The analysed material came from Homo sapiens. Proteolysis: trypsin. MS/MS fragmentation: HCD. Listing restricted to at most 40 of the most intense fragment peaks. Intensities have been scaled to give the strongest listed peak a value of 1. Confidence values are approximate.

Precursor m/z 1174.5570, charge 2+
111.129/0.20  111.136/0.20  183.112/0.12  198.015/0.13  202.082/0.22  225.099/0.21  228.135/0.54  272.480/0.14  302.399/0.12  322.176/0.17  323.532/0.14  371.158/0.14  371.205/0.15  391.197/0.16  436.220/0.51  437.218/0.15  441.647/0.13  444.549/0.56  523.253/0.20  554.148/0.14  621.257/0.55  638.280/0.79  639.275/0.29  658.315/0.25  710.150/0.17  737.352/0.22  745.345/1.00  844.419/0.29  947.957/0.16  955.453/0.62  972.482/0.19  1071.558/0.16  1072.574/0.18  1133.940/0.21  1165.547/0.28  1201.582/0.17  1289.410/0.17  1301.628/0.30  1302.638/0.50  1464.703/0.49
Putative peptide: EPLNSDVQYTEVQVSSAESHK with an M+1 precursor
Certainty: 0.90
Modifications: none
Molecular formula: C99H155N27O39
Matched intensity: 64%
Source protein: Platelet endothelial cell adhesion molecule (PECAM1, P16284)
Residues the ladder does not order: E1-Q8, T10-E11, S16-E18, S19-K21
Annotated peaks:
y7 745.35
b6-H2O 638.28
y9-NH3 955.45
internal-LN 228.14
b4-H2O 436.22
y12 13C 1302.64
y13 1464.70
y12 1301.63
y8 844.42
precursor-NH3++ 1165.55
y6 658.32
b7-H2O 737.35
internal-NS 202.08
internal-SH 225.10
b5-H2O 523.25
y9 972.48
b3-H2O 322.18
y10 1071.56
internal-VQY 391.20
y3 371.21